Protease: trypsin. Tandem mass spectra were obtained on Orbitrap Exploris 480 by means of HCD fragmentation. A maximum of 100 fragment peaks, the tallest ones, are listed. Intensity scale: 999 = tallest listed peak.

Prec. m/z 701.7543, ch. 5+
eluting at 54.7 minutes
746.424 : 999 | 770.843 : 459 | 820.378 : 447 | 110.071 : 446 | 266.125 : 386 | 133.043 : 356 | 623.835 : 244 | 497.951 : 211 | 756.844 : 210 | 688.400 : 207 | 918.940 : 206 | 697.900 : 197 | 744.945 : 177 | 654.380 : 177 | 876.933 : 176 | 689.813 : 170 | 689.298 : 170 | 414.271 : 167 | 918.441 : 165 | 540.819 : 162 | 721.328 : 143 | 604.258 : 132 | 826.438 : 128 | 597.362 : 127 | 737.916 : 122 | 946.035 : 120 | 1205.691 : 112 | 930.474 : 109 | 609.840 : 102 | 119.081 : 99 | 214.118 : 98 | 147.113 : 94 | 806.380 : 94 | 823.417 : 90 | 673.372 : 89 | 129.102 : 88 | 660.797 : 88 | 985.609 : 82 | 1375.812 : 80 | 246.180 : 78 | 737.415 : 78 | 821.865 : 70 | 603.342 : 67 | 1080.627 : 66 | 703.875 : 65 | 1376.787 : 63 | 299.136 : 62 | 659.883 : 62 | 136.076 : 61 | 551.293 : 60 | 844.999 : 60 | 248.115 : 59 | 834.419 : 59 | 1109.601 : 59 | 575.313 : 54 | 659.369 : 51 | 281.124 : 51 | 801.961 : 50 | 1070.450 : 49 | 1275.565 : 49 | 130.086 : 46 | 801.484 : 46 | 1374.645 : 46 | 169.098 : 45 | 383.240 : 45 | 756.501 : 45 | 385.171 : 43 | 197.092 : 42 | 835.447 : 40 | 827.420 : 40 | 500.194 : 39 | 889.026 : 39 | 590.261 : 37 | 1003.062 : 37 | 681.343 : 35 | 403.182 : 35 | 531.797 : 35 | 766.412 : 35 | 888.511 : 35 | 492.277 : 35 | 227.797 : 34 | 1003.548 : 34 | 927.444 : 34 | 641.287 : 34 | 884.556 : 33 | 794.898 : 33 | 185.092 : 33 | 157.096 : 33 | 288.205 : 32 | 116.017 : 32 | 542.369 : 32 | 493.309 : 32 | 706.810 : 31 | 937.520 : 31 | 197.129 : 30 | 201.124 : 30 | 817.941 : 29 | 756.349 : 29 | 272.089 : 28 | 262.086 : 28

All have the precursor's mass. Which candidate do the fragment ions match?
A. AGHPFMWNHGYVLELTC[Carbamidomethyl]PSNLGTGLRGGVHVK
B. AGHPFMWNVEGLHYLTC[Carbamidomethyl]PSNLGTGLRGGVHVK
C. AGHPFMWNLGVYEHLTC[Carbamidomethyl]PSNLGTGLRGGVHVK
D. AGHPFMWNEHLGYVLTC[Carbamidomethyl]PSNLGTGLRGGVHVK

Option D. How many b and y ions does each candidate match? 18 for A, 18 for B, 18 for C and 21 for D.

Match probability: 0.99
Annotation:
| m/z | ion |
|---|---|
| 147.113 | y1 +K |
| 246.180 | y2 +V |
| 383.240 | y3 +H |
| 1080.627 | y11 |
| 540.819 | y11^2 |
| 597.362 | y12^2 +L |
| 654.380 | y13^2 +N |
| 697.900 | y14^2 +S |
| 746.424 | y15^2 +P |
| 497.951 | y15^3 |
| 826.438 | y16^2 +C[Carbamidomethyl] |
| 551.293 | y16^3 |
| 266.125 | b3 +AGH |
| 641.287 | b6 +PFM |
| 1070.450 | b9 +WNE |
| 604.258 | b10^2 +H |
| 660.797 | b11^2 +L |
| 770.843 | b13^2 +GY |
| 820.378 | b14^2 +V |
| 927.444 | b16^2 +LT |
| 918.441 | b25^3 |
| 129.102 | y1-18 |
| 130.086 | y1-17 |
| 1376.787 | y14-18 |
| 737.415 | y15-18^2 |
| 737.916 | y15-17^2 |
| 248.115 | b3-18 |
| 157.096 | int(GV) |
| 185.092 | int(PS) |
| 214.118 | int(GGV) |
| 262.086 | int(TC[Carbamidomethyl]) |
| 281.124 | int(PSN-18) |
| 299.136 | int(PSN) |
| 110.071 | Imm-H |
| 133.043 | Imm-C(cam) |
| 136.076 | Imm-Y |